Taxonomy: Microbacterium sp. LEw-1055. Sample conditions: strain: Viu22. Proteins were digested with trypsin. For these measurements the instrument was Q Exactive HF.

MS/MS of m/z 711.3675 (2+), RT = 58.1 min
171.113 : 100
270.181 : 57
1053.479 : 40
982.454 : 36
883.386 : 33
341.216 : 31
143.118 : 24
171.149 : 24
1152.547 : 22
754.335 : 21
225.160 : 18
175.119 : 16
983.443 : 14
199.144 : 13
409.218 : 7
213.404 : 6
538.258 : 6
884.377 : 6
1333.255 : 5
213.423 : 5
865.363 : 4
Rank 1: VAVVAVESEEYAR
Confidence: 99%
Monoisotopic mass: 1420.7198 Da; Precursor error: +0.4 ppm; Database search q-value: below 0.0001; Measured neutral mass: 1420.720 Da
What each peak is:
b2: 171.113
b3: 270.181
y9: 1053.479
y8: 982.454
y7: 883.386
internal-AVVA: 341.216
a2: 143.118
internal-VV-CO: 171.149
y10: 1152.547
y6: 754.335
y1: 175.119
internal-VV: 199.144
y3: 409.218
y4: 538.258
y7-H2O: 865.363